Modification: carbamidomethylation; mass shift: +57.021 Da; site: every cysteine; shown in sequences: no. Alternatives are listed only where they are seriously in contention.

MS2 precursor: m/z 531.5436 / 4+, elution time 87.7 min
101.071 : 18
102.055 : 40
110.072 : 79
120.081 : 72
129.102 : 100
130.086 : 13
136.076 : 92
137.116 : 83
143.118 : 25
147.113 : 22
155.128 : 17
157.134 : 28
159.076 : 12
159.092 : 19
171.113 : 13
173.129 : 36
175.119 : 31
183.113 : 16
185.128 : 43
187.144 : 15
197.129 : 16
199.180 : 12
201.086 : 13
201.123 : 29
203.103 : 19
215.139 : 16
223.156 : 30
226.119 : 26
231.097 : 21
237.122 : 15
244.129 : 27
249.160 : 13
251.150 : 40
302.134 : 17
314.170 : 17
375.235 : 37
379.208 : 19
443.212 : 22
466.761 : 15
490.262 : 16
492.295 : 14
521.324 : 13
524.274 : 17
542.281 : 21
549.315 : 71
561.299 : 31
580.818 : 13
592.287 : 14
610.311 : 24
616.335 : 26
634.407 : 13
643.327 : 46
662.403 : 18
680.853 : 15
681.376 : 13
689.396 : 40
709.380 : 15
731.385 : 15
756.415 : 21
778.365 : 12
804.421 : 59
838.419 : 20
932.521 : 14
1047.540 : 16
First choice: HLAGLGLTEAIDKN(+0.98)KADLSR
Estimated confidence: secure, 99%
Alternatives: nothing close
Mass error: +3.3 ppm
Protein: Serpin H1 (SERPINH1, P50454)
Location: 320-339
Species: Homo sapiens
Neutral mass: 2122.145 Da
Stretches of unproven order: H1-L2, A3-G4, L18-S19
What each peak is:
101.071 : 18 "?"
102.055 : 40 "immonium E"
110.072 : 79 "immonium H"
120.081 : 72 "?"
129.102 : 100 "?"
130.086 : 13 "?"
136.076 : 92 "?"
137.116 : 83 "?"
143.118 : 25 "?"
147.113 : 22 "?"
155.128 : 17 "?"
157.134 : 28 "?"
159.076 : 12 "?"
159.092 : 19 "?"
171.113 : 13 "?"
173.129 : 36 "?"
175.119 : 31 "y1"
183.113 : 16 "?"
185.128 : 43 "?"
187.144 : 15 "?"
197.129 : 16 "?"
199.180 : 12 "?"
201.086 : 13 "?"
201.123 : 29 "?"
203.103 : 19 "?"
215.139 : 16 "?"
223.156 : 30 "a2"
226.119 : 26 "?"
231.097 : 21 "?"
237.122 : 15 "y4-NH3 2+"
244.129 : 27 "?"
249.160 : 13 "?"
251.150 : 40 "b2"
302.134 : 17 "internal TEA"
314.170 : 17 "internal EAI"
375.235 : 37 "y3"
379.208 : 19 "b4"
443.212 : 22 "?"
466.761 : 15 "y8 2+"
490.262 : 16 "y4"
492.295 : 14 "b5"
521.324 : 13 "?"
524.274 : 17 "y9 2+"
542.281 : 21 "?"
549.315 : 71 "b6"
561.299 : 31 "y5"
580.818 : 13 "y10 2+"
592.287 : 14 "?"
610.311 : 24 "?"
616.335 : 26 "y11 2+"
634.407 : 13 "a7"
643.327 : 46 "?"
662.403 : 18 "b7"
680.853 : 15 "y12 2+"
681.376 : 13 "?"
689.396 : 40 "y6"
709.380 : 15 "?"
731.385 : 15 "y13 2+"
756.415 : 21 "?"
778.365 : 12 "?"
804.421 : 59 "y7"
838.419 : 20 "?"
932.521 : 14 "y8"
1047.540 : 16 "y9"

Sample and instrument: The sample material stems from Homo sapiens. Digestion: trypsin. MS/MS fragmentation: HCD.